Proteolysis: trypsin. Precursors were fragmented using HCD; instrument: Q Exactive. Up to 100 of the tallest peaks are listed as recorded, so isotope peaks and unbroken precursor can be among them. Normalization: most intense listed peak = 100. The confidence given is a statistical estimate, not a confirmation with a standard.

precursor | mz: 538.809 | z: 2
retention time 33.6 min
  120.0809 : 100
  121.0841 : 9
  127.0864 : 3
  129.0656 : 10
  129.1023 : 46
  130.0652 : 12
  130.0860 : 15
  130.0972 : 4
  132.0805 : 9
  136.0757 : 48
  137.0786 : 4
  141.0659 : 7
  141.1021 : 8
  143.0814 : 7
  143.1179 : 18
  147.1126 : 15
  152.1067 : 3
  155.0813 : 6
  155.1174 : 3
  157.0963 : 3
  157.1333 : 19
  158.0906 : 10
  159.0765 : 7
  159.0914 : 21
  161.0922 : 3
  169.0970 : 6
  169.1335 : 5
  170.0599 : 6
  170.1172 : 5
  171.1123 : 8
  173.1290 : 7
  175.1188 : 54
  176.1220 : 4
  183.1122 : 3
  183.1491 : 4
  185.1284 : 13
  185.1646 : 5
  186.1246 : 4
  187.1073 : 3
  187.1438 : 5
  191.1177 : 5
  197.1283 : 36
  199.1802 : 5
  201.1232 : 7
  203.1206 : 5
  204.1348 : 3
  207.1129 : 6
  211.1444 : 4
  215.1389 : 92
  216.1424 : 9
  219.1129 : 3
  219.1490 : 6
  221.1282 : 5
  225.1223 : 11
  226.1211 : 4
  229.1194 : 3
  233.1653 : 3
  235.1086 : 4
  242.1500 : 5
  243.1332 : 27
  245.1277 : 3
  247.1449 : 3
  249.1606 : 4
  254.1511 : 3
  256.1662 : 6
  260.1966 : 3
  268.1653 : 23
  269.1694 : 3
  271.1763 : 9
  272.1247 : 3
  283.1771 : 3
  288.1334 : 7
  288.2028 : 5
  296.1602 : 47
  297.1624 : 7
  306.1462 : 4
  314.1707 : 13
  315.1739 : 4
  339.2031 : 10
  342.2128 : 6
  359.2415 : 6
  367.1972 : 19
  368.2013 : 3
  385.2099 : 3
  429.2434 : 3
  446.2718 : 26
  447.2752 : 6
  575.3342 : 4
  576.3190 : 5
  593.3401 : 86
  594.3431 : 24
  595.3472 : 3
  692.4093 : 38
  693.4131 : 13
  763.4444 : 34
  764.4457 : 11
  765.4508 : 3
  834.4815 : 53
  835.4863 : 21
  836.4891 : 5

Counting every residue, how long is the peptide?
The peptide is 10 residues long.

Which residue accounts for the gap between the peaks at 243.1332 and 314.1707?
The two peaks differ by 71.0375; this matches alanine (A), residue mass 71.0371.

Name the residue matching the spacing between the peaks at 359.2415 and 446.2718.
The observed gap, 87.0303, agrees with the residue mass of serine (S), 87.0320.

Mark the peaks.
175.1188 (y1); 288.2028 (y2); 359.2415 (y3); 446.2718 (y4); 593.3401 (y5); 692.4093 (y6); 763.4444 (y7); 834.4815 (y8); 243.1332 (b2); 314.1707 (b3); 385.2099 (b4); 158.0906 (y1-NH3); 271.1763 (y2-NH3); 342.2128 (y3-NH3); 429.2434 (y4-NH3); 575.3342 (y5-H2O); 576.3190 (y5-NH3); 225.1223 (b2-H2O); 296.1602 (b3-H2O); 367.1972 (b4-H2O); 215.1389 (a2); 141.0659 (internal-SA-H2O); 143.0814 (internal-AA); 143.1179 (internal-AV-CO); 157.1333 (internal-LA-CO); 159.0765 (internal-SA); 171.1123 (internal-AV); 185.1284 (internal-LA); 207.1129 (internal-FS-CO); 219.1490 (internal-VF-CO); 235.1086 (internal-FS); 242.1500 (internal-AAV); 247.1449 (internal-VF); 256.1662 (internal-LAA); 288.1334 (internal-FSA-H2O); 306.1462 (internal-FSA); 120.0809 (immonium F); 121.0841 (immonium F M+1); 176.1220 (y1 M+1); 216.1424 (a2 M+1); 297.1624 (b3-H2O M+1); 315.1739 (b3 M+1); 368.2013 (b4-H2O M+1); 447.2752 (y4 M+1); 594.3431 (y5 M+1); 595.3472 (y5 M+2); 693.4131 (y6 M+1); 764.4457 (y7 M+1); 765.4508 (y7 M+2); 835.4863 (y8 M+1); 836.4891 (y8 M+2)

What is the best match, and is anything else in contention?
  ELAAVFSALR - 99%

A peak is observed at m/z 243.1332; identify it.
The signal at m/z 243.1332 is annotated b2: the first 2 residues (EL), charge 1+.

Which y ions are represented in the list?
y1, y2, y3, y4, y5, y6, y7 and y8.

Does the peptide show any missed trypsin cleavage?
Missed sites: 0.